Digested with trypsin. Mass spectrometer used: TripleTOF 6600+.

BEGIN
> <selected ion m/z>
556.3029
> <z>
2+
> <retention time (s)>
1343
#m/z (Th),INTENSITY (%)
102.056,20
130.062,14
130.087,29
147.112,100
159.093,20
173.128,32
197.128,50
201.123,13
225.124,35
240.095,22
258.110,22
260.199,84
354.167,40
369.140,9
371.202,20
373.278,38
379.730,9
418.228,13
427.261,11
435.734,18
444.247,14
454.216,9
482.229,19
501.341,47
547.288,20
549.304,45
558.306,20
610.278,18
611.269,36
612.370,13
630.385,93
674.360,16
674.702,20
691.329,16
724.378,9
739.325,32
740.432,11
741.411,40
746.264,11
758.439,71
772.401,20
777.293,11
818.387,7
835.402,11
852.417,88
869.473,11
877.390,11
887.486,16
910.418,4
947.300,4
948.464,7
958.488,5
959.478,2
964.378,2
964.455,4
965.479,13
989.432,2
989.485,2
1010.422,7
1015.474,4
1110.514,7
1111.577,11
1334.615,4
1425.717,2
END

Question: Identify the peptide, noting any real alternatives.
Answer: [Gln->pyro-Glu]-QLEQEQLIK 99%

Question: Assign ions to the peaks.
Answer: 147.112 = y1, 260.199 = y2, 373.278 = y3, 501.341 = y4, 630.385 = y5, 758.439 = y6, 379.730 = y6 2+, 887.486 = y7, 444.247 = y7 2+, 225.124 = b2, 354.167 = b3, 482.229 = b4, 611.269 = b5, 739.325 = b6, 852.417 = b7, 965.479 = b8, 130.087 = y1-NH3, 612.370 = y5-H2O, 740.432 = y6-H2O, 741.411 = y6-NH3, 869.473 = y7-H2O, 435.734 = y7-NH3 2+, 948.464 = b8-NH3, 197.128 = a2, 547.288 = prec-H2O 2+, 258.110 = internal EQ, 102.056 = imm E
Probably co-isolated: KAVQMVDWC[Carbamidomethyl]PTGFK (3+, m/z 556.28): 549.304 = y5, 558.306 = b5, 772.401 = b7, 958.488 = b8